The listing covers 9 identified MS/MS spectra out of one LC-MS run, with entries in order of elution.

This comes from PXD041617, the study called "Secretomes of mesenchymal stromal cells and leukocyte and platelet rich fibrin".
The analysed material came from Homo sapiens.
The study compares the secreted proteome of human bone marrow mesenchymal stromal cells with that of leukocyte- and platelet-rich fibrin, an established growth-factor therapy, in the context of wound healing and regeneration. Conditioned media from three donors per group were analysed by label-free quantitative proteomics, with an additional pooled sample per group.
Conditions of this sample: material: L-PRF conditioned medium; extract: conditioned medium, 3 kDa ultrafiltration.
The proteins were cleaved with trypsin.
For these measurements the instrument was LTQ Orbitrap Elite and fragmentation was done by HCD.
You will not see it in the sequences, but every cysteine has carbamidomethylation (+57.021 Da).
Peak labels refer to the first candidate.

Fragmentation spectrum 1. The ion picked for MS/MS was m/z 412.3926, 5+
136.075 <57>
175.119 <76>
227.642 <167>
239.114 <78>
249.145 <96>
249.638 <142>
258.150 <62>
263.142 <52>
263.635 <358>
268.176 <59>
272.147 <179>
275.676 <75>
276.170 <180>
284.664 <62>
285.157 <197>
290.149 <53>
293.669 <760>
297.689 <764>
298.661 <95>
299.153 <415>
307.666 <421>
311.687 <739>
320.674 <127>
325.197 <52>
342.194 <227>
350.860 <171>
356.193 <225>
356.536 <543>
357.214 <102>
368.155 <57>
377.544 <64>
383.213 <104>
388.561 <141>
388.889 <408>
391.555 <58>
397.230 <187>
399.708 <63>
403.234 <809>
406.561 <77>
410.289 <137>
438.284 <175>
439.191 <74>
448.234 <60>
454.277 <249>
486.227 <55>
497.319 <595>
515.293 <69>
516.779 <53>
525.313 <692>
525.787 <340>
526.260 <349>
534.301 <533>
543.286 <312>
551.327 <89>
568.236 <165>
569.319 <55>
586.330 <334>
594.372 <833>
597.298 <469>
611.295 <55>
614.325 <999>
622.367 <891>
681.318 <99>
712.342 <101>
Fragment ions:
- 136.075: immonium Y
- 175.119: y1
- 239.114: b2
- 368.155: b3
- 439.191: b4
- 448.234: y3
- 568.236: b5
- 611.295: y4
- 681.318: b6
- 712.342: y5
Plausible peptides:
- THEAEIVEGENHTYCIR, 90%
Intensity explained: 5%
Cleavages seen: 9 of 16

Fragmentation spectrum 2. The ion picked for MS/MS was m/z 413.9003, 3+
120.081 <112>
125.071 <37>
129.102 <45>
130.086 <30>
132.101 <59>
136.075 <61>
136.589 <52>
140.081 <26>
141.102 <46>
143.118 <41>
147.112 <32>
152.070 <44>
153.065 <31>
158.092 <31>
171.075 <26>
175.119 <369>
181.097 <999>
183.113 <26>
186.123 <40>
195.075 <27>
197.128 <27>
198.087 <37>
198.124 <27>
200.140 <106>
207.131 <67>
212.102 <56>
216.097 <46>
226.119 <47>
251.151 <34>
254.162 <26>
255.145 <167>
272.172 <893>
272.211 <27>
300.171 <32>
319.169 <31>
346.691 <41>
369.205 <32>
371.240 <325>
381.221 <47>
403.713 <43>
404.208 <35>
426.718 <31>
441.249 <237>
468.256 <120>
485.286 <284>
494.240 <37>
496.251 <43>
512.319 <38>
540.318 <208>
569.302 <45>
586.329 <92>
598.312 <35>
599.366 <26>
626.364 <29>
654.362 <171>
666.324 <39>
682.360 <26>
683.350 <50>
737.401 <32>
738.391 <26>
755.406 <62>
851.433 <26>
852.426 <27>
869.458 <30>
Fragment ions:
- 136.589: y2++
- 158.092: y1-NH3
- 175.119: y1
- 186.123: y3++
- 197.128: VP internal
- 254.162: y2-H2O
- 255.145: y2-NH3
- 272.172: y2
- 371.240: y3
- 468.256: y4-NH3
- 485.286: y4
- 737.401: b7-H2O
- 738.391: b7-NH3
- 755.406: b7
- 852.426: b8-NH3
- 869.458: b8
Plausible peptides:
- M[+15.9949]GNIIPLNVPR, 85%
Intensity explained: 42%
Cleavages seen: 4 of 10

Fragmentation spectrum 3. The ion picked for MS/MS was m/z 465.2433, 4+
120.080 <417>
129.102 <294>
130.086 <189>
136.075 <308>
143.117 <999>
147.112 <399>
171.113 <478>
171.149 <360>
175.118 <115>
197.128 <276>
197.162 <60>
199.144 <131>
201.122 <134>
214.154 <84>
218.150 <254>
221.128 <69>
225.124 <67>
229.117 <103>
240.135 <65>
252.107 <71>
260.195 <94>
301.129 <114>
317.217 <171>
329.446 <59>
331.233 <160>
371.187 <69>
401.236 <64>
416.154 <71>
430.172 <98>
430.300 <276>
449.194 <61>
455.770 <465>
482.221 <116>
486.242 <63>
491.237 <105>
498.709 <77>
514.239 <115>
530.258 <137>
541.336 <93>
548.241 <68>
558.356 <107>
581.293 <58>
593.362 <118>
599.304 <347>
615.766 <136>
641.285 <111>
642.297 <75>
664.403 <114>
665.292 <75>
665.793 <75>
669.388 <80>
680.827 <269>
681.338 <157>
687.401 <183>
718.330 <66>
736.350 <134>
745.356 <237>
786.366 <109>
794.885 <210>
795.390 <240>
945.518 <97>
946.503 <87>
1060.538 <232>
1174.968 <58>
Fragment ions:
- 129.102: y1-H2O
- 130.086: y1-NH3
- 136.075: immonium Y
- 143.117: a2
- 147.112: y1
- 171.113: b2
- 171.149: VV-CO internal
- 199.144: VV internal
- 201.122: VE-CO internal
- 229.117: VE internal
- 260.195: y2
- 301.129: YH internal
- 317.217: y3
- 401.236: y7++
- 416.154: YHD internal
- 430.172: EYH internal
- 430.300: y4
- 530.258: y14+++
- 593.362: y5
- 599.304: y11++
- 664.403: y6
- 680.827: y12++
- 736.350: y13-H2O++
- 745.356: y13++
- 786.366: y14-NH3++
- 794.885: y14++
- 795.390: y14++ 13C
- 945.518: y9
- 1060.538: y10
Plausible peptides:
- VAVVEYHDGSHAYIGLK, 99%
Intensity explained: 61%
Cleavages seen: 14 of 16

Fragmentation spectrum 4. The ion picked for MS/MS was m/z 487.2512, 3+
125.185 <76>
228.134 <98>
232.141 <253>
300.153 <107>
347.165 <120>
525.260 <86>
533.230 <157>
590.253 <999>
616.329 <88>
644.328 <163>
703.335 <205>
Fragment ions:
- 228.134: IGG internal
- 232.141: y2
- 300.153: b3
- 347.165: y3
- 533.230: y5
- 590.253: y6
- 616.329: a7
- 644.328: b7
- 703.335: y7
Plausible peptides:
- IADVTSGLIGGEDGR, 99%
Intensity explained: 93%
Cleavages seen: 7 of 14

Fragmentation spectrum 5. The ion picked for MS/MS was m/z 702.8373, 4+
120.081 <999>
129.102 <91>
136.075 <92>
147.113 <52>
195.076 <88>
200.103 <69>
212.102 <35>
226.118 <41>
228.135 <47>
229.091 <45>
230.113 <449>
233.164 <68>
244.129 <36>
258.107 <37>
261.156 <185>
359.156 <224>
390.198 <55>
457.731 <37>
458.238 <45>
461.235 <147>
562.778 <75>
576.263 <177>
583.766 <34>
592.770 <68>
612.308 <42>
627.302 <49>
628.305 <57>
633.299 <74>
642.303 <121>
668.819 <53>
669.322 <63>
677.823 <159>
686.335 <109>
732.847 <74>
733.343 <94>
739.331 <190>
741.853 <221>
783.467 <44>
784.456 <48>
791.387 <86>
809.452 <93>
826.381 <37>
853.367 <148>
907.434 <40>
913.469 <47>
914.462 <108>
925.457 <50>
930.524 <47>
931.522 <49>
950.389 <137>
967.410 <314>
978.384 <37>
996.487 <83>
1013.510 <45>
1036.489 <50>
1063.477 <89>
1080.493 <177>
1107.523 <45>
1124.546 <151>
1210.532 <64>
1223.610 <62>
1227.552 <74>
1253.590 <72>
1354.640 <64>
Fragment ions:
- 120.081: immonium F
- 129.102: y1-H2O
- 136.075: immonium Y
- 147.113: y1
- 200.103: AQ internal
- 212.102: b2-H2O
- 228.135: QV internal
- 229.091: NN internal
- 230.113: b2
- 244.129: y2-NH3
- 258.107: QE internal
- 261.156: y2
- 359.156: b3
- 390.198: y3
- 461.235: y4
- 576.263: y5
- 583.766: b10-H2O++
- 592.770: b10++
- 633.299: b11-H2O++
- 642.303: b11++
- 668.819: b12-H2O++
- 669.322: b12-H2O++ 13C
- 677.823: b12++
- 732.847: b13-H2O++
- 733.343: b13-NH3++
- 739.331: y6
- 741.853: b13++
- 791.387: b14++
- 853.367: y7
- 950.389: y8-NH3
- 967.410: y8
- 1063.477: y9-NH3
- 1080.493: y9
- 1210.532: y10-NH3
- 1227.552: y10
- 1354.640: b12
Plausible peptides:
- TQEPTQQHFSVAQVFLNNYDAENK, 99%
Intensity explained: 75%
Cleavages seen: 16 of 23

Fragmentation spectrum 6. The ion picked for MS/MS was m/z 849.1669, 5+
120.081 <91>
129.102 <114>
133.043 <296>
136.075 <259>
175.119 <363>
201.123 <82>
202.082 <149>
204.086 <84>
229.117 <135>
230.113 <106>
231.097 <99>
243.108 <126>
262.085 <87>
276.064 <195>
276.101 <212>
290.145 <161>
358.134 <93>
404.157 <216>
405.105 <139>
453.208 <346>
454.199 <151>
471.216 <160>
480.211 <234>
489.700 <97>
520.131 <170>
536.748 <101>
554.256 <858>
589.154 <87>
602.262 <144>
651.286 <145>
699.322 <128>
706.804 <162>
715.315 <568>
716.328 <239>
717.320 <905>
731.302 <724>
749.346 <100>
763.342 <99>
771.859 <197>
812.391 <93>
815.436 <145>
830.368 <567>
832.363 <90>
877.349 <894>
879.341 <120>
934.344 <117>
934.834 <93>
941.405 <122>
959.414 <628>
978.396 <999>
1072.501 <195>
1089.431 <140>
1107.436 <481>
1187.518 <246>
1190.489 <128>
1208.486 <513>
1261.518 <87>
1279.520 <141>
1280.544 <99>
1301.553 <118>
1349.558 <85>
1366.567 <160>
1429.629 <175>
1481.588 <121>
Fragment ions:
- 133.043: immonium C(cam)
- 136.075: immonium Y
- 175.119: y1
- 201.123: VT internal
- 202.082: SN internal
- 229.117: EV internal
- 230.113: TQ internal
- 231.097: TE internal
- 243.108: NQ internal
- 262.085: TC internal
- 276.064: CD internal
- 290.145: y2
- 358.134: DNQ internal
- 404.157: b3
- 405.105: CDE internal
- 453.208: y3
- 471.216: LDNQ internal
- 480.211: b8++
- 489.700: y7++
- 520.131: CDED internal
- 536.748: b9++
- 554.256: y4
- 602.262: b5
- 651.286: b11++
- 706.804: b12-NH3++
- 715.315: b12++
- 717.320: y5
- 731.302: b6
- 763.342: b13-NH3++
- 771.859: b13++
- 812.391: b14-H2O++
- 830.368: b7
- 877.349: y6
- 934.344: y15-H2O++
- 934.834: y15-NH3++
- 941.405: b8-H2O
- 959.414: b8
- 978.396: y7
- 1072.501: b9
- 1089.431: y8-H2O
- 1107.436: y8
- 1187.518: b10
- 1190.489: y9-H2O
- 1208.486: y9
- 1261.518: y10-H2O
- 1279.520: y10
- 1301.553: b11
- 1366.567: y11
- 1429.629: b12
- 1481.588: y12
Plausible peptides:
- KCDPTEVELDNQIVTATQSNICDEDSATETCYTYDR, 99%
Intensity explained: 88%
Cleavages seen: 22 of 35

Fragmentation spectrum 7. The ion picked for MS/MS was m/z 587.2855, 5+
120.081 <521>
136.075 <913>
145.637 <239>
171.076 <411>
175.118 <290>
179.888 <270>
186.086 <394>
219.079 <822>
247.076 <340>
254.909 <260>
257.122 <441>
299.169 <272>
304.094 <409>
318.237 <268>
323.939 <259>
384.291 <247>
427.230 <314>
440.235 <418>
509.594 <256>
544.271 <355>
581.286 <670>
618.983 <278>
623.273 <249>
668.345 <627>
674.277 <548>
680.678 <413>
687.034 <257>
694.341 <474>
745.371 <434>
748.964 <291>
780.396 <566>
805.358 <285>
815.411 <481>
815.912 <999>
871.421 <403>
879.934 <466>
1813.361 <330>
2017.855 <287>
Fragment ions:
- 120.081: immonium F
- 175.118: y1
- 186.086: GQ internal
- 219.079: a2
- 247.076: b2
- 257.122: AGQ internal
- 299.169: GLQ internal
- 304.094: b3
- 427.230: GQLQ internal
- 440.235: y3
- 544.271: y14+++
- 668.345: y5
- 674.277: b6
- 694.341: y11++
- 780.396: y13++
- 815.411: y6
- 815.912: y14++
- 871.421: y15-NH3++
- 879.934: y15++
Plausible peptides:
- DMGLQEMAGQLQAATHQGLHFIDQHR, 90%
Intensity explained: 58%
Cleavages seen: 11 of 25

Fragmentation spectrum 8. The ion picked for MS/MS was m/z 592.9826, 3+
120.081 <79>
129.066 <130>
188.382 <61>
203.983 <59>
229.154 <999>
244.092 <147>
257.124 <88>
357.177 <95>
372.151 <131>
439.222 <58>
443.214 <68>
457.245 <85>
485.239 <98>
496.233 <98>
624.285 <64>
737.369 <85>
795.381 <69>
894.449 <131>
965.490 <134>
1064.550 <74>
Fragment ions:
- 129.066: b2
- 229.154: y2
- 244.092: QD internal
- 257.124: b3
- 357.177: QDL internal
- 372.151: b4
- 443.214: DLVD internal
- 485.239: b5
- 795.381: b8-NH3
Plausible peptides:
- GAQDLVDILQGHMVAPL, 90%
Intensity explained: 66%
Cleavages seen: 5 of 16

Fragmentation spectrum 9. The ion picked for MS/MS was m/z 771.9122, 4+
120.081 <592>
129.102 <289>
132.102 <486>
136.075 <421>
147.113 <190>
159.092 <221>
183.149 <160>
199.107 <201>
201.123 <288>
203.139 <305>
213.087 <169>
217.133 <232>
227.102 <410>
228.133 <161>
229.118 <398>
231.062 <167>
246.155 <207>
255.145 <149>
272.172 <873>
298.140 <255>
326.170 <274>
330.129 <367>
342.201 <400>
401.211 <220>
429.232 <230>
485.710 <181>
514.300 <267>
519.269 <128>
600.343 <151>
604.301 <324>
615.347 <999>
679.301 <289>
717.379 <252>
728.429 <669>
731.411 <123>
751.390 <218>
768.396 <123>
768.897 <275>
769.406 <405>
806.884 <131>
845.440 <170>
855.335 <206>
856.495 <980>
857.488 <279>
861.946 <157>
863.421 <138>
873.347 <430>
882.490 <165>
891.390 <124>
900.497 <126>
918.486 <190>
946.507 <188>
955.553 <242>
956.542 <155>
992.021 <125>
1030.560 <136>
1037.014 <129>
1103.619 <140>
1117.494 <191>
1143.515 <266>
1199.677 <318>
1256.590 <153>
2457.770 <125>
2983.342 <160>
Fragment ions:
- 120.081: immonium F
- 199.107: EP-CO internal
- 201.123: a2
- 213.087: DP internal
- 227.102: EP internal
- 228.133: VQ internal
- 229.118: b2
- 255.145: y2-NH3
- 272.172: y2
- 326.170: PLD internal
- 342.201: b3
- 401.211: y3
- 514.300: y4
- 600.343: y10++
- 615.347: y5
- 728.429: y6
- 769.406: b8-H2O
- 856.495: y7
- 882.490: b9-H2O
- 900.497: b9
- 955.553: y8
- 1199.677: y10
Plausible peptides:
- VELLSASSLLPLDSNGSSDPFVQLTLEPR, 90%
Intensity explained: 48%
Cleavages seen: 11 of 28